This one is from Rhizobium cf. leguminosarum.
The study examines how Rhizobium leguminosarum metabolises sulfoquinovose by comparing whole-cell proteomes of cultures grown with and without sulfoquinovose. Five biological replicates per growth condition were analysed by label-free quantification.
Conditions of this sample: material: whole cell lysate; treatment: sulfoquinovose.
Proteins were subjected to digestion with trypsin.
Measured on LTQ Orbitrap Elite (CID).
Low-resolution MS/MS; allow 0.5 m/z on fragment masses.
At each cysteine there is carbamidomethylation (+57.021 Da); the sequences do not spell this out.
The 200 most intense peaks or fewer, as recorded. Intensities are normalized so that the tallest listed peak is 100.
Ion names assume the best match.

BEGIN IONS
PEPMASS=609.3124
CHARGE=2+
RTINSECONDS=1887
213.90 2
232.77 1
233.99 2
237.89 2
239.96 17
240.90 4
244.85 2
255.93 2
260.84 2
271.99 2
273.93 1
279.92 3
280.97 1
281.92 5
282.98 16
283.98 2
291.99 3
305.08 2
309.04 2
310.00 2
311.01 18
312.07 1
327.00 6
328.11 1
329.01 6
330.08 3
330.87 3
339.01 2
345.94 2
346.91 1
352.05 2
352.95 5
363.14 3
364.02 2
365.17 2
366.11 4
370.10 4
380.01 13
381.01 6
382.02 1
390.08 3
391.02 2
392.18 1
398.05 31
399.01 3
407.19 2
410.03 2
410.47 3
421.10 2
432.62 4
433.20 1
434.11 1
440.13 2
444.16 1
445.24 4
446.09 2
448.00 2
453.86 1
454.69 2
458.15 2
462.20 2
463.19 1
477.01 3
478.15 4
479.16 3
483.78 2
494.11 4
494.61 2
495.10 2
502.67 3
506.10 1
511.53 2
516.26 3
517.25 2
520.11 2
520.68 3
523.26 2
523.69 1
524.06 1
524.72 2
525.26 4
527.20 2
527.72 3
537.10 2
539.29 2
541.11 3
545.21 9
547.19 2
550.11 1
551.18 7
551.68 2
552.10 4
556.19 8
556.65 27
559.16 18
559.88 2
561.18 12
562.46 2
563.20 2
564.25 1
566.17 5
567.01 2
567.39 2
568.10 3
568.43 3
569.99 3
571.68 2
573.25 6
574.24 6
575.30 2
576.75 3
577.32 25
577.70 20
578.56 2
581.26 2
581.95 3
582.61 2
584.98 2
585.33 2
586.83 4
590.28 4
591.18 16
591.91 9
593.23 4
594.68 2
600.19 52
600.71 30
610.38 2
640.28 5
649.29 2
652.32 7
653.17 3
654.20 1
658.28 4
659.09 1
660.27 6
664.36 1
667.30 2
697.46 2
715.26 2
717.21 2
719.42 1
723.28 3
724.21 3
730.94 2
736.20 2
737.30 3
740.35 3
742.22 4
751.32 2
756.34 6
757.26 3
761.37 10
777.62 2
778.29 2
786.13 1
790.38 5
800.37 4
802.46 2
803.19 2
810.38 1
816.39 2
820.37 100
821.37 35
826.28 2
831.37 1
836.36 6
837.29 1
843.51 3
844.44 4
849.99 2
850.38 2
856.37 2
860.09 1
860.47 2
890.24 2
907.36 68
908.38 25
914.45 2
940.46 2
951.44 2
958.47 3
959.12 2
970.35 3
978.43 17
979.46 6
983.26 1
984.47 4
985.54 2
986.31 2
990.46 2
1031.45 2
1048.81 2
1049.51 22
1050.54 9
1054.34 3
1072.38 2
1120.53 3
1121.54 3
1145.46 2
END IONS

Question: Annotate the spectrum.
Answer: 820.37 = y(8), 907.36 = y(9), 600.19 = precursor-H2O²⁺, 821.37 = y(8)+i, 398.05 = b(5), 908.38 = y(9)+i, 1049.51 = y(11), 311.01 = b(4), 239.96 = b(3), 978.43 = y(10), 282.98 = a(4), 380.01 = b(5)-H2O, 561.18 = y(12)²⁺, 1050.54 = y(11)+i, 551.18 = y(5), 652.32 = y(6), 979.46 = y(10)+i, 566.17 = b(7), 984.47 = b(11), 370.10 = a(5), 494.11 = y(4), 723.28 = y(7), 1120.53 = y(12), 399.01 = b(5)+i, 653.17 = y(6)+i, 985.54 = b(11)+i, 667.30 = b(8), 233.99 = y(2), 567.01 = b(7)+i

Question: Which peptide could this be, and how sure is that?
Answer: PAAASPATGLM[+15.9949]SK
Estimated probability: 99%
Next best: none close

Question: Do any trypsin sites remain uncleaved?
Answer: No site was missed.

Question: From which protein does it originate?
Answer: 2-oxoglutarate dehydrogenase E1 component (DLJ82_2677, A0A2Z4YGA7, Rhizobium leguminosarum), residues 1000 to 1012; number of other genes with the same peptide: 20.

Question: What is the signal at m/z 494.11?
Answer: You are looking at y(4) at m/z 494.11, which corresponds to the last 4 residues (LMSK), charge 1+.